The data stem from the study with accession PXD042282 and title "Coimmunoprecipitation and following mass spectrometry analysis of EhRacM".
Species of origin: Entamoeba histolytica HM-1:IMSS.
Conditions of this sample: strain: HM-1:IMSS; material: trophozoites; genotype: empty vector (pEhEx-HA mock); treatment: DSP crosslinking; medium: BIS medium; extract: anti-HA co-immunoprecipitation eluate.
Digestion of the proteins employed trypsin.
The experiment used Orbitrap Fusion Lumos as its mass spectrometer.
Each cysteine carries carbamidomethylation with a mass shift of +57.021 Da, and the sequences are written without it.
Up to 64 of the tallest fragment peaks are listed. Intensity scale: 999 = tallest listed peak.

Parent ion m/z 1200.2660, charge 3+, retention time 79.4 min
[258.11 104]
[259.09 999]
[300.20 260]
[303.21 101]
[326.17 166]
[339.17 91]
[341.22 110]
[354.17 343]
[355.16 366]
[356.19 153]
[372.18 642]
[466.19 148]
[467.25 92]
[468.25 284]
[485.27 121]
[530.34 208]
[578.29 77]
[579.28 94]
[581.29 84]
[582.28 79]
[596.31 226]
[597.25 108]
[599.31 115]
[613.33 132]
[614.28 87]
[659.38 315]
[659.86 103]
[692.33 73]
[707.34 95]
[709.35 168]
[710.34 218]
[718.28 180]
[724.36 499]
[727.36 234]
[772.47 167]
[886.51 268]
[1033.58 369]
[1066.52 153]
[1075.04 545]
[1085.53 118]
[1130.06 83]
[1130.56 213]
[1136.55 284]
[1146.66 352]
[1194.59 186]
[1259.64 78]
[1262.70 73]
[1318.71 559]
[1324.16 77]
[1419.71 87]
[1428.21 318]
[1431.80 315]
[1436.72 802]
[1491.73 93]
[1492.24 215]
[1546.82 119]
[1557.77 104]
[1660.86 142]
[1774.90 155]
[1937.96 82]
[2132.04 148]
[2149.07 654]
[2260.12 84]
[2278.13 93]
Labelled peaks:
| m/z | ion |
|---|---|
| 259.09 | b2 |
| 1436.72 | y24^2+ |
| 2149.07 | y18 |
| 372.18 | b3 |
| 1318.71 | y11 |
| 1075.04 | y18^2+ |
| 724.36 | internal-PQEIQQ |
| 1033.58 | y8 |
| 355.16 | internal-PQE |
| 1146.66 | y9 |
| 354.17 | b3-H2O |
| 1428.21 | y24-NH3^2+ |
| 659.38 | y5 |
| 1431.80 | y12 |
| 468.25 | internal-PQEI |
| 886.51 | y7 |
| 727.36 | b6 |
| 596.31 | internal-PQEIQ |
| 710.34 | b6-NH3 |
| 1492.24 | y25-NH3^2+ |
| 1130.56 | y19-NH3^2+ |
| 530.34 | y4 |
| 1194.59 | b10 |
| 718.28 | internal-PNYNND |
| 709.35 | b6-H2O |
| 772.47 | y6 |
| 1774.90 | y15 |
| 356.19 | internal-LNQ |
| 1066.52 | y18-NH3^2+ |
| 2132.04 | y18-NH3 |
| 1660.86 | y14 |
| 1546.82 | y13 |
| 599.31 | b5 |
| 341.22 | internal-ILN |
| 258.11 | internal-QE |
| 1557.77 | y26^2+ |
| 659.86 | y11^2+ |
| 303.21 | y2 |
| 1491.73 | y25-H2O^2+ |
| 467.25 | b4-H2O |
| 2260.12 | y19-NH3 |
| 581.29 | b5-H2O |
| 1130.06 | y19-H2O^2+ |
| 1937.96 | y16 |
| 582.28 | b5-NH3 |
| 1259.64 | y21^2+ |
| 1324.16 | y22^2+ |
Ranked matches:
1. EEILNQPQEIQQPNYNNDIGDIFNIENLKR, secure
Mass error: +1.7 ppm | Matched intensity: 85% | Organism: Entamoeba histolytica | Neutral mass: 3597.776 Da